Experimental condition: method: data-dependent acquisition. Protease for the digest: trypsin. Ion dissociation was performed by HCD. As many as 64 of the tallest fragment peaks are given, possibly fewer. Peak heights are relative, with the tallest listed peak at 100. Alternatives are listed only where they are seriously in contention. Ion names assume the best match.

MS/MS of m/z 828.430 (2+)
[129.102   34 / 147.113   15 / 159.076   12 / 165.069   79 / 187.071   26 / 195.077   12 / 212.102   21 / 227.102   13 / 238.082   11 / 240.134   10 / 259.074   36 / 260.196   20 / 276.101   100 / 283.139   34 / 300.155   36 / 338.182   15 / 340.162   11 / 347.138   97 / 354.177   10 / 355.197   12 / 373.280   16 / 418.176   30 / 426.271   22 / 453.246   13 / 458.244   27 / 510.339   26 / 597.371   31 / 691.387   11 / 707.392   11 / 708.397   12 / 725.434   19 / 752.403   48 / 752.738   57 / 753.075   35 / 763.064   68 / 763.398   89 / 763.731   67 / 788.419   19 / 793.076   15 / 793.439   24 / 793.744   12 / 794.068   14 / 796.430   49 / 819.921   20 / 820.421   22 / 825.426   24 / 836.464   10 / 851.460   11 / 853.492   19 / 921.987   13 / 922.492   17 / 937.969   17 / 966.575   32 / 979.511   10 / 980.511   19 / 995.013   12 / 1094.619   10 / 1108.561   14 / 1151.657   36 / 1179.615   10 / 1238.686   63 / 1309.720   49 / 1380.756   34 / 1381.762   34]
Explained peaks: y1-18 at 129.10 | y1 at 147.11 | b2-64 at 212.10 | b2-17 at 259.07 | y2 at 260.20 | b2 at 276.10 | b3-64 at 283.14 | internal-SHL at 338.18 | b3 at 347.14 | b4-64 at 354.18 | y3 at 373.28 | b4 at 418.18 | y4 at 510.34 | y5 at 597.37 | y6-17 at 708.40 | y6 at 725.43 | precursor-64^2+ at 796.43 | precursor-17^2+ at 819.92 | precursor-17^2+ isotope at 820.42 | y7-17 at 836.46 | y7 at 853.49 | y8 at 966.58 | y9 at 1094.62 | y10 at 1151.66 | y11 at 1238.69 | y12 at 1309.72 | y13 at 1380.76 | y13 isotope at 1381.76
Possible identities:
1. M(ox)QAASGQLQQSHLLK | 0.99
Monoisotopic mass: 1654.8461 Da; Backbone bonds with an ion: 13 of 14; Precursor neutral mass: 1654.845 Da